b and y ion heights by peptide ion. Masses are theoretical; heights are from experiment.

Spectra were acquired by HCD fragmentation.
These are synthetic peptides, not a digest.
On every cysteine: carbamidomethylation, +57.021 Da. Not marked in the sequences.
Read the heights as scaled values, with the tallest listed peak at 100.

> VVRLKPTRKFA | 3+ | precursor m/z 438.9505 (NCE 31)
199.144|7 [b2]  237.123|6 [y2]  298.716|6 [b5²⁺]  347.242|13 [b6²⁺]  355.245|20 [b3]
360.214|44 [y6²⁺]  365.218|5 [y3]  424.261|5 [y7²⁺]  468.329|10 [b4]  475.817|5 [b8²⁺]
521.319|6 [y4]  539.864|24 [b9²⁺]  558.854|20 [y9²⁺]  596.424|60 [b5]  608.388|53 [y10²⁺]
613.398|10 [b10²⁺]  719.420|100 [y6]

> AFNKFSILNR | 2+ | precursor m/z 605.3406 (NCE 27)
175.119|6 [y1]  219.113|21 [b2]  289.162|6 [y2]  333.156|13 [b3]  402.246|11 [y3]
439.266|12 [y7²⁺]  461.251|9 [b4]  496.288|46 [y8²⁺]  515.330|9 [y4]  569.822|15 [y9²⁺]
602.362|68 [y5]  608.319|17 [b5]  695.351|4 [b6]  749.430|100 [y6]  808.435|3 [b7]
877.525|22 [y7]  921.519|2 [b8]  991.568|21 [y8]  1035.562|2 [b9]

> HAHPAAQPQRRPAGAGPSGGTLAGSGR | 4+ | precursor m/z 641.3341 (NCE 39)
175.119|4 [y1]  209.103|57 [b2]  232.140|1 [y2]  293.148|1 [b6²⁺]  319.172|1 [y3]
346.162|5 [b3]  357.178|1 [b7²⁺]  376.194|9 [y4]  447.231|14 [y5]  480.249|1 [y11²⁺]
560.315|5 [y6]  585.289|2 [b6]  617.330|2 [y20³⁺]  634.658|2 [b20³⁺]  656.834|1 [y16²⁺]
661.363|2 [y7]  668.340|2 [b21³⁺]  683.695|1 [y22³⁺]  706.035|1 [b22³⁺]  707.374|3 [y23³⁺]
713.348|2 [b7]  718.384|2 [y8]  734.884|1 [y17²⁺]  739.725|100 [y24³⁺]  773.909|1 [b15²⁺]
775.406|6 [y9]  785.411|58 [y25³⁺]  809.090|28 [y26³⁺]  862.438|4 [y10]  959.490|2 [y11]
989.520|1 [y21²⁺]  1002.007|1 [b21²⁺]  1016.512|5 [y12]  1060.557|1 [y23²⁺]  1109.083|3 [y24²⁺]
1312.660|2 [y16]

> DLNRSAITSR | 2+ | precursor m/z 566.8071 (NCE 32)
175.119|19 [y1]  229.118|4 [b2]  262.151|5 [y2]  329.169|1 [b6²⁺]  343.161|1 [b3]
363.199|6 [y3]  395.730|2 [y7²⁺]  436.235|2 [b8²⁺]  452.752|5 [y8²⁺]  476.283|4 [y4]
479.751|1 [b9²⁺]  499.262|5 [b4]  509.294|100 [y9²⁺]  547.320|7 [y5]  586.294|2 [b5]
634.352|16 [y6]  657.331|4 [b6]  770.416|11 [b7]  871.463|5 [b8]  958.495|6 [b9]

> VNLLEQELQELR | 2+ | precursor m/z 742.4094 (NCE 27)
175.119|13 [y1]  214.119|79 [b2]  288.203|14 [y2]  327.203|78 [b3]  417.246|18 [y3]
440.287|13 [b4]  458.248|1 [y7²⁺]  522.770|2 [y8²⁺]  545.304|26 [y4]  569.329|8 [b5]
579.312|3 [y9²⁺]  635.854|11 [y10²⁺]  658.388|24 [y5]  692.875|3 [y11²⁺]  697.388|5 [b6]
787.431|28 [y6]  826.430|7 [b7]  915.489|56 [y7]  939.515|3 [b8]  1044.532|100 [y8]
1067.573|2 [b9]  1157.616|53 [y9]  1196.616|2 [b10]  1270.700|20 [y10]  1309.700|1 [b11]
1384.743|2 [y11]

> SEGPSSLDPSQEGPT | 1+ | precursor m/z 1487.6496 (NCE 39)
217.082|13 [b2]  217.118|100 [y2]  274.103|27 [b3]  274.140|33 [y3]  371.156|13 [b4]
403.182|23 [y4]  458.188|8 [b5]  531.241|8 [y5]  545.220|5 [b6]  618.273|5 [y6]
658.304|5 [b7]  715.326|40 [y7]  773.331|6 [b8]

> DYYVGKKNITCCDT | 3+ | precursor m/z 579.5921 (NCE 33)
120.066|100 [y1]  235.092|11 [y2]  279.098|69 [b2]  395.123|13 [y3]  442.161|35 [b3]
541.287|6 [b9²⁺]  555.154|6 [y4]  648.308|10 [y11²⁺]  656.201|6 [y5]  671.827|5 [b11²⁺]
729.839|19 [y12²⁺]  809.355|15 [b13²⁺]  1011.423|4 [y8]  1196.540|4 [y10]

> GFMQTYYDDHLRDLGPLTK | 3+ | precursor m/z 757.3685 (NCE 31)
147.113|43 [y1]  205.097|34 [b2]  248.160|20 [y2]  515.319|13 [y5]  575.341|23 [y10²⁺]
628.403|12 [y6]  632.854|19 [y11²⁺]  690.367|17 [y12²⁺]  771.899|53 [y13²⁺]  853.431|64 [y14²⁺]
903.955|100 [y15²⁺]  967.984|31 [y16²⁺]  1033.504|28 [y17²⁺]  1149.674|11 [y10]  1264.701|9 [y11]

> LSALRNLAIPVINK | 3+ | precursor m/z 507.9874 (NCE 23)
131.081|1 [y2²⁺]  147.113|1 [y1]  201.123|12 [b2]  261.156|4 [y2]  271.176|1 [b5²⁺]
272.160|1 [b3]  285.684|81 [y5²⁺]  328.198|2 [b6²⁺]  342.226|9 [y6²⁺]  374.240|5 [y3]
377.745|1 [y7²⁺]  384.740|12 [b7²⁺]  385.245|4 [b4]  420.259|43 [b8²⁺]  473.308|3 [y4]
476.801|16 [b9²⁺]  525.327|1 [b10²⁺]  541.346|1 [b5]  569.359|2 [y10²⁺]  570.361|100 [y5]
574.861|1 [b11²⁺]  625.901|5 [y11²⁺]  631.403|1 [b12²⁺]  655.389|2 [b6]  661.419|28 [y12²⁺]
683.445|10 [y6]  704.935|25 [y13²⁺]  754.482|4 [y7]  768.473|2 [b7]  839.510|34 [b8]
952.594|12 [b9]  1148.715|1 [b11]

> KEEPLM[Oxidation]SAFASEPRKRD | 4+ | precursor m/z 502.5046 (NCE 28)
134.045|1 [y1]  258.145|1 [b2]  299.166|2 [b5²⁺]  336.201|15 [y5²⁺]  369.196|4 [y9³⁺]
372.683|20 [b6²⁺]  387.187|9 [b3]  392.876|1 [y10³⁺]  416.199|5 [b7²⁺]  418.241|1 [y3]
421.886|1 [y11³⁺]  444.238|7 [y7²⁺]  451.718|1 [b8²⁺]  470.898|4 [y12³⁺]  479.757|28 [y8²⁺]
484.240|15 [b4]  525.252|1 [b9²⁺]  540.944|5 [y14³⁺]  553.291|100 [y9²⁺]  588.810|19 [y10²⁺]
597.324|39 [b5]  632.326|82 [y11²⁺]  671.395|1 [y5]  705.843|15 [y12²⁺]  744.360|4 [b6]
831.392|5 [b7]  902.429|2 [b8]

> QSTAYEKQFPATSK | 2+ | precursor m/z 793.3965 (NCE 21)
147.113|17 [y1]  234.145|21 [y2]  335.193|22 [y3]  503.282|100 [y5]  551.246|20 [b5]
650.351|53 [y6]  680.289|30 [b6]  729.367|28 [y13²⁺]  778.409|33 [y7]  906.504|56 [y8]
1035.547|25 [y9]  1083.510|72 [b9]  1198.610|29 [y10]

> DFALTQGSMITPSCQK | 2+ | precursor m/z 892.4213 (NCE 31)
147.113|7 [y1]  263.103|44 [b2]  334.140|60 [b3]  435.202|5 [y3]  447.224|8 [b4]
548.271|7 [b5]  619.287|100 [y5]  720.334|35 [y6]  833.419|6 [y7]  964.459|4 [y8]
1051.491|7 [y9]  1108.513|24 [y10]  1236.571|5 [y11]  1337.619|6 [y12]